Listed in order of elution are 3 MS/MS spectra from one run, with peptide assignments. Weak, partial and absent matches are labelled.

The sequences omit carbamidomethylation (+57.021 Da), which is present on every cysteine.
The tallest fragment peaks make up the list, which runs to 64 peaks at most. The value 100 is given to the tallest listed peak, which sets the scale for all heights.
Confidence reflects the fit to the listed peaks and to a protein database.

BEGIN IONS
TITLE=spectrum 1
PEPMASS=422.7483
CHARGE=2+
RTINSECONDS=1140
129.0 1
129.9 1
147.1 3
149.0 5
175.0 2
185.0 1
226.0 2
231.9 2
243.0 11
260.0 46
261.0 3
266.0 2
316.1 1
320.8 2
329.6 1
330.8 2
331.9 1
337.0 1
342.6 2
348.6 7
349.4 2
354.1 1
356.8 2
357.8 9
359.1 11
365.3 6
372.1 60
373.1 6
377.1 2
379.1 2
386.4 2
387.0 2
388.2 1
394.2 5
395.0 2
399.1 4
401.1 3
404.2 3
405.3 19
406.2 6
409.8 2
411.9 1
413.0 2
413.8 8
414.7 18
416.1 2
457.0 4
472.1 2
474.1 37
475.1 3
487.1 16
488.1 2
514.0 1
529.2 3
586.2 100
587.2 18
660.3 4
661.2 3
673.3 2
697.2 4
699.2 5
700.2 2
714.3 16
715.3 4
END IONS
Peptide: KNDNLLK
Certainty: tentative
Labelled peaks: 147.1 y1; 243.0 b2; 260.0 y2; 359.1 y6^2; 373.1 y3; 413.8 prec-H2O^2; 472.1 b4; 487.1 y4; 488.1 y4+i; 699.2 y6-NH3; 700.2 y6-NH3+i

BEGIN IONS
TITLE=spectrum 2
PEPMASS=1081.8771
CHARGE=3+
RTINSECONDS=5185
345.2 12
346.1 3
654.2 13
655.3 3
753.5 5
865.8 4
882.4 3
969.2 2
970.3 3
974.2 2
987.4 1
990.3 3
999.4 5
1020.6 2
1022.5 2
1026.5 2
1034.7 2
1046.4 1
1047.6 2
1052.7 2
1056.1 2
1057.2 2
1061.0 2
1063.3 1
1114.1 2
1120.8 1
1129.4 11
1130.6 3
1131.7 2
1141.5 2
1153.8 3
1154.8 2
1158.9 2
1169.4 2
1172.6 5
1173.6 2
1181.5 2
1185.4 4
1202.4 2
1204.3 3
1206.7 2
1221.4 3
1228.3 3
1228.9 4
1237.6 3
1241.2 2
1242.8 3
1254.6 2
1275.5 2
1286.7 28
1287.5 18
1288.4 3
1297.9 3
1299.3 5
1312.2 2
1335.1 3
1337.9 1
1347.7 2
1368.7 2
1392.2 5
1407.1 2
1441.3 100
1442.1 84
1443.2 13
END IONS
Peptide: HLSNVSSTGSIDMVDSPQLATLADEVSASLAK
Certainty: tentative
Labelled peaks: 970.3 b10; 1020.6 b20^2; 1129.4 y22-NH3^2

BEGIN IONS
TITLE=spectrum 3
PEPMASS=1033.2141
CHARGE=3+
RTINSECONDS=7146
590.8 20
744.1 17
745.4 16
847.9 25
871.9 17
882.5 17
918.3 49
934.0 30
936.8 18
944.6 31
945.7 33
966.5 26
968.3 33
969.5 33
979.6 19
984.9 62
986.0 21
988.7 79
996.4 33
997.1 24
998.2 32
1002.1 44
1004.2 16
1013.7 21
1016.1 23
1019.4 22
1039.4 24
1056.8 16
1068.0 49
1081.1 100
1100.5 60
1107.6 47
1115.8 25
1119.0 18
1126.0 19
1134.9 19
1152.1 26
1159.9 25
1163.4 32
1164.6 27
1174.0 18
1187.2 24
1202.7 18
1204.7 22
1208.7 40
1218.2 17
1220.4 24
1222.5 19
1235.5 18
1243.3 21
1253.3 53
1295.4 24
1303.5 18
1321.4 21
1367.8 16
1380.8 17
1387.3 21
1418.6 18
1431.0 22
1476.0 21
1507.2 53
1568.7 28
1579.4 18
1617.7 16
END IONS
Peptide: no reliable match

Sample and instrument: Protease for the digest: trypsin. Precursor fragmentation: CID. Expect fragment mass errors of up to 0.5 m/z.